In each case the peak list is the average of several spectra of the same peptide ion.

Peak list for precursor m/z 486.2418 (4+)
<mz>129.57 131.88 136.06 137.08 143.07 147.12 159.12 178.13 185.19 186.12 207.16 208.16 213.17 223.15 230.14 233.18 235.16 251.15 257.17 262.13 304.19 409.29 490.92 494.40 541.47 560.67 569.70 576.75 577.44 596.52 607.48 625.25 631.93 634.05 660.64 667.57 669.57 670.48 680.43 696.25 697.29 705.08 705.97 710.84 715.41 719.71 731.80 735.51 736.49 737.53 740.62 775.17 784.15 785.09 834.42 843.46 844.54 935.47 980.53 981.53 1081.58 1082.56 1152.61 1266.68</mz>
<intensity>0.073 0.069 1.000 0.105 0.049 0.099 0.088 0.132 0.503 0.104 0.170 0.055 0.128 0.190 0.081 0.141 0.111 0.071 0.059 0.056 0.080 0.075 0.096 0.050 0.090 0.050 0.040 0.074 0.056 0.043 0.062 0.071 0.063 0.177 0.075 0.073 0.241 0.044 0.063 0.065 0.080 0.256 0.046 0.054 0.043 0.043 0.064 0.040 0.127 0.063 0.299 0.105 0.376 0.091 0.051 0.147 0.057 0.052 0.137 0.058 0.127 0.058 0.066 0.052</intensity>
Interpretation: LVYSAAANATHYRDFDK
Estimated probability: 0.99
Alternative assignments: none found
Calculated mass: 1940.9381 Da
Bonds covered: 14 of 16
Protein match: Large ribosomal subunit protein uL22c (rpl22, P06589)
Location: 84-100
Order taken from the database: L1-V2, R13-D14
Marked peaks:
imm(Y)	136.06
y1	147.12
a2	185.19
b2	213.17
y2	262.13
y3	409.29
y7^2+	490.92
y8^2+ or b11-H2O^2+	541.47
y9^2+	576.75
b12^2+	631.93
y10^2+	634.05
y11^2+	669.57
y5	680.43
y12^2+	705.08
y13^2+	740.62
y14^2+	784.15
y6	843.46
y6 iso1	844.54
y7	980.53
y7 iso1	981.53
y8	1081.58
y9	1152.61
y10	1266.68

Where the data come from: Sample from Zea mays. These are HCD spectra. Fragment masses are of low resolution, good to about 0.5 m/z.